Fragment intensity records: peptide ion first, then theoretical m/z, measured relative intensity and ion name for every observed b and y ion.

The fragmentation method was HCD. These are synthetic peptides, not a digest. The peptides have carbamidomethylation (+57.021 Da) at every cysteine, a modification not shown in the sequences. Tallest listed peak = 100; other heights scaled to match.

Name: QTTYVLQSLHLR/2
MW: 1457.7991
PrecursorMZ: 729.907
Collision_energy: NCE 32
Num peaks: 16
175.119 31 y1
230.114 27 b2
288.203 42 y2
331.161 9 b3
425.262 26 y3
433.764 5 y7²⁺
483.298 6 y8²⁺
538.346 9 y4
593.293 6 b5
615.354 7 y10²⁺
625.378 38 y5
753.437 73 y6
866.521 100 y7
965.589 62 y8
1128.652 31 y9
1229.700 35 y10

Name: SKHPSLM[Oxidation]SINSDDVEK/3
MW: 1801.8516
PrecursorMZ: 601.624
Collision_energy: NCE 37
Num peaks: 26
147.113 24 y1
216.134 23 b2
269.143 2 b5²⁺
276.155 30 y2
325.685 3 b6²⁺
353.193 25 b3
375.224 24 y3
399.202 9 b7²⁺
442.718 13 b8²⁺
450.246 3 b4
460.222 1 y8²⁺
490.251 26 y4
499.260 2 b9²⁺
537.278 7 b5
556.282 1 b10²⁺
605.278 16 y5
650.362 13 b6
692.310 42 y6
714.825 1 b13²⁺
725.840 2 y13²⁺
797.397 10 b7
806.353 100 y7
884.429 15 b8
919.437 11 y8
997.514 1 b9
1006.469 18 y9

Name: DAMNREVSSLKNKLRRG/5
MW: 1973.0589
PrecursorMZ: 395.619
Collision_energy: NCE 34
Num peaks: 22
187.071 21 b2
232.140 5 y2
291.191 3 y7³⁺
315.214 8 y5²⁺
328.886 7 y8³⁺
357.896 20 y9³⁺
372.235 57 y6²⁺
386.907 39 y10³⁺
388.242 1 y3
419.930 3 y11³⁺
436.283 100 y7²⁺
492.825 49 y8²⁺
501.326 2 y4
514.978 10 y13³⁺
536.341 76 y9²⁺
552.992 92 y14³⁺
579.857 95 y10²⁺
596.672 22 y15³⁺
629.391 9 y11²⁺
673.330 4 b12²⁺
693.912 3 y12²⁺
743.464 2 y6

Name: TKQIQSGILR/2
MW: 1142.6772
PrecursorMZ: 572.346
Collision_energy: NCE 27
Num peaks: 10
175.119 6 y1
230.150 56 b2
358.208 28 b3
458.309 6 y4
471.293 11 b4
521.822 17 y9²⁺
545.341 22 y5
673.399 39 y6
786.483 56 y7
914.542 100 y8

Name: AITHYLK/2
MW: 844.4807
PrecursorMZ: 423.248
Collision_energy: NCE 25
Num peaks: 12
147.113 17 y1
185.128 32 b2
260.197 5 y2
280.663 4 y4²⁺
286.176 4 b3
331.187 38 y5²⁺
387.729 17 y6²⁺
560.319 16 y4
586.298 12 b5
661.367 100 y5
699.382 11 b6
774.451 4 y6

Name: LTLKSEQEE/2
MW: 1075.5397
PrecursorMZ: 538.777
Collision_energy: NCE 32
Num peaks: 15
148.060 59 y1
215.139 41 b2
277.103 8 y2
400.729 3 b7²⁺
405.162 3 y3
456.318 5 b4
465.251 3 b8²⁺
543.350 5 b5
621.236 3 y5
672.393 14 b6
749.331 59 y6
800.451 25 b7
862.415 100 y7
929.494 14 b8
963.463 31 y8

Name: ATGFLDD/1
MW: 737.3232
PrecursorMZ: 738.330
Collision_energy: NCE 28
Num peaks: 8
173.092 15 b2
230.114 17 b3
362.156 54 y3
377.182 100 b4
490.266 85 b5
509.224 15 y4
566.246 25 y5
605.293 50 b6

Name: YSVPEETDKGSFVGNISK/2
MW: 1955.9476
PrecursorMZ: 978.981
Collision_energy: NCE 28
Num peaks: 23
147.113 1 y1
234.145 5 y2
251.103 4 b2
347.229 2 y3
518.293 6 y5
617.362 2 y6
691.352 5 y13²⁺
755.873 2 y14²⁺
764.430 1 y7
804.399 100 y15²⁺
805.870 1 b15²⁺
853.933 14 y16²⁺
897.449 3 y17²⁺
908.484 8 y9
1036.579 4 y10
1151.605 2 y11
1252.653 6 y12
1381.696 4 y13
1439.669 2 b13
1510.738 2 y14
1607.791 20 y15
1610.733 2 b15
1723.817 2 b16

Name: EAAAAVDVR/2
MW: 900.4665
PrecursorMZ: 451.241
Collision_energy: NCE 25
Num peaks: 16
175.119 5 y1
201.087 22 b2
244.645 1 y4²⁺
272.124 14 b3
274.187 52 y2
280.164 4 y5²⁺
315.682 8 y6²⁺
343.161 5 b4
351.201 6 y7²⁺
389.214 39 y3
414.198 4 b5
488.283 65 y4
559.320 100 y5
630.357 50 y6
701.394 47 y7
772.431 1 y8